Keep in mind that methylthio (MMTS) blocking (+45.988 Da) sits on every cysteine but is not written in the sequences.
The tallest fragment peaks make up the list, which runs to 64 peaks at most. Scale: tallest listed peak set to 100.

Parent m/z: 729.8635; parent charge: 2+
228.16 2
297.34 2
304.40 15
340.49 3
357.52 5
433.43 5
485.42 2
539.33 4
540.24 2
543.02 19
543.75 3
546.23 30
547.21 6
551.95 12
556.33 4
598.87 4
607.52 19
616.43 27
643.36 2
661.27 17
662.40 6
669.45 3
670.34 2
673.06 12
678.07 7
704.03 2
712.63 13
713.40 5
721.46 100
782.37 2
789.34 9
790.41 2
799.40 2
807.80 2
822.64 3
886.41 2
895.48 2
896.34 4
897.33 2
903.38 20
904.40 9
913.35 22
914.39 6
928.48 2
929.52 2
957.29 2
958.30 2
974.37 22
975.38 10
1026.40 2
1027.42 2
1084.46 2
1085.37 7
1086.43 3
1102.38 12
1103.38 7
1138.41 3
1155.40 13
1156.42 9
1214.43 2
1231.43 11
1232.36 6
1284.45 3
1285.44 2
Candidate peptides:
  NLEQANKDLEER (0.99)
Molecular formula: C59H99N19O24 | Calculated monoisotopic mass: 1457.7110 Da | Precursor error: +1.0 ppm | Share of listed intensity explained: 56% | Backbone bonds with an ion: 11 of 11
Identified fragments: y4 at 546.23, y5 +D at 661.27, y6 +K at 789.34, y7 +N at 903.38, y8 +A at 974.37, y9 +Q at 1102.38, y9++ at 551.95, y10 +E at 1231.43, y10++ at 616.43, y11++ +L at 673.06, b2 +NL at 228.16, b5 +EQA at 556.33, b8 +NKD at 913.35, b9 +L at 1026.40, b10 +E at 1155.40, b11 +E at 1284.45, y9-H2O at 1084.46, y9-NH3 at 1085.37, b8-H2O at 895.48, b8-NH3 at 896.34, b10-NH3 at 1138.41, y4 isotope at 547.21, y5 isotope at 662.40, y6 isotope at 790.41, b8-NH3 isotope at 897.33, y7 isotope at 904.40, b8 isotope at 914.39, y8 isotope at 975.38, y9-NH3 isotope at 1086.43, y9 isotope at 1103.38, b10 isotope at 1156.42, y10 isotope at 1232.36, b11 isotope at 1285.44

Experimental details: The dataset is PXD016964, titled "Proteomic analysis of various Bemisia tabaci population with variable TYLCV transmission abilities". The sample derives from Bemisia tabaci. Recorded for this sample: material: whole adult insects; medium: cotton seedlings. Digest: trypsin. Which instrument? LTQ Orbitrap Velos. MS2 resolution: low (0.5 m/z tolerance).